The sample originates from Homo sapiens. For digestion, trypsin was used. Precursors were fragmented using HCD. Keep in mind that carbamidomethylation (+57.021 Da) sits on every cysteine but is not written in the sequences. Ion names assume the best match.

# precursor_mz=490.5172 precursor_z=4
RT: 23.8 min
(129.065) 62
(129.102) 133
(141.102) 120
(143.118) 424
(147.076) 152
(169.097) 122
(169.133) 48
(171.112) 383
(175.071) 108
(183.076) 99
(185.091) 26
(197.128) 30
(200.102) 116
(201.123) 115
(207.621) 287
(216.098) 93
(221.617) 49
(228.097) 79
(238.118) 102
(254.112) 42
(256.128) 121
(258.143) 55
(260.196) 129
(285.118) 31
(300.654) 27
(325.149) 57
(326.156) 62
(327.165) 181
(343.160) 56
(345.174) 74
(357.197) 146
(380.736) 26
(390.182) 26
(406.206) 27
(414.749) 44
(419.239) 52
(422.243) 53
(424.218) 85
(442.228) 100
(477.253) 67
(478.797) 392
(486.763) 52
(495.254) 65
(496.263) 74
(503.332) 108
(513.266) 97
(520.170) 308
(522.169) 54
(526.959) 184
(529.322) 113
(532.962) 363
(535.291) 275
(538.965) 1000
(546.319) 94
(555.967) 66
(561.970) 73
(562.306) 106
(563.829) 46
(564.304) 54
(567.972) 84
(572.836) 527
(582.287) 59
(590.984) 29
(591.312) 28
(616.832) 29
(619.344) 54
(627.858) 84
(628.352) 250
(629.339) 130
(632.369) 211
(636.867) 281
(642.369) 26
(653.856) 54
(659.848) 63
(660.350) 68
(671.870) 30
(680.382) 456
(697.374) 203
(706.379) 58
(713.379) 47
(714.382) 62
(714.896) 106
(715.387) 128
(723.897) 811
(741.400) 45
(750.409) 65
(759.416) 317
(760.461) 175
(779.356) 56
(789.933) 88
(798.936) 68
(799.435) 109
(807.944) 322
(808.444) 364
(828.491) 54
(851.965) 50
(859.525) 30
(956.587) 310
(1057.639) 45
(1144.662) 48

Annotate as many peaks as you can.
538.965: y15+++, 723.897: y13++, 572.836: y10++, 680.382: y12++, 143.118: a2+, 478.797: y8++, 171.112: b2+, 808.444: y15++ 13C, 807.944: y15++, 759.416: y14++, 956.587: y8+, 636.867: y11++, 628.352: y11-NH3++, 632.369: y5+, 327.165: b4-H2O+, 760.461: y6+, 147.076: int. SS-CO, 129.102: y1-H2O+, 715.387: y13-NH3++, 169.097: int. PA, 256.128: int. SPA, 141.102: int. PA-CO, 201.123: int. TV, 529.322: y9++, 799.435: y15-NH3++, 503.332: y4+, 175.071: int. SS, 714.896: y13-H2O++, 238.118: int. SPA-H2O, 442.228: b5+, 513.266: b6+, 216.098: int. SQ, 424.218: b5-H2O+, 567.972: y16+++, 627.858: y11-H2O++, 345.174: b4+, 798.936: y15-H2O++, 495.254: b6-H2O+, 750.409: y14-H2O++, 582.287: b7-H2O+, 343.160: int. ASSP, 258.143: b3+, 169.133: int. PV-CO, 1144.662: y10+, 563.829: y10-H2O++, 1057.639: y9+, 671.870: y12-NH3++, 859.525: y7+, 197.128: int. PV, 380.736: y6++, 185.091: int. SP

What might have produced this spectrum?
VASSPASSQSTPVKETVRK
Confidence in the match: 0.99

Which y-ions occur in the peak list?
y4, y5, y6, y7, y8, y9, y10, y11, y12, y13, y14, y15 and y16.